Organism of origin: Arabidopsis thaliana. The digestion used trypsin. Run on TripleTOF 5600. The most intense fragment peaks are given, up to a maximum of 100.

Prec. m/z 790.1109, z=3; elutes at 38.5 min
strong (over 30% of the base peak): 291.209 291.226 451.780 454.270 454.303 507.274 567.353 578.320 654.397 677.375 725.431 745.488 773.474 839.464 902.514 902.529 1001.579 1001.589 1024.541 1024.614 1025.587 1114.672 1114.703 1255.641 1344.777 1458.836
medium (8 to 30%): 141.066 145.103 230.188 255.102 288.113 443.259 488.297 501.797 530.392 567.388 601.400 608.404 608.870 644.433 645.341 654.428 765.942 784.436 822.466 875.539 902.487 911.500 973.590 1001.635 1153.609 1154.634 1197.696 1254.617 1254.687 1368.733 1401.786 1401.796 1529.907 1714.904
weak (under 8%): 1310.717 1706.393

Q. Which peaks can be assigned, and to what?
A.
y2 +YK(+144.10) 454.270
y3 +L 567.353
y4 +S 654.397
y5 +A 725.431
y6 +N 839.464
y9 +GGA 1024.541
y10 +E 1153.609
b2 +(+144.10)-LK(+144.10) 530.392
b3 +N 644.433
b4 +E 773.474
b5 +E 902.514
b6 +V 1001.589
b7 +I 1114.672
b9 +TE 1344.777
b10 +G 1401.786
b14 1714.904
b8-18 1197.696
a6 973.590
precursor-17^3 784.436

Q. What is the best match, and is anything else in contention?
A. (+144.10)-LK(+144.10)NEEVITEGGANASLYK(+144.10), probability 99%

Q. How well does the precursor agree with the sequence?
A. +4.1 ppm, based on a calculated m/z of 790.1076.

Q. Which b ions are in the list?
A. b2, b3, b4, b5, b6, b7, b9, b10 and b14.

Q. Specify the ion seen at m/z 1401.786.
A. The annotation at m/z 1401.786 is b10, which stands for the first 10 residues (LKNEEVITEG), charge 1+.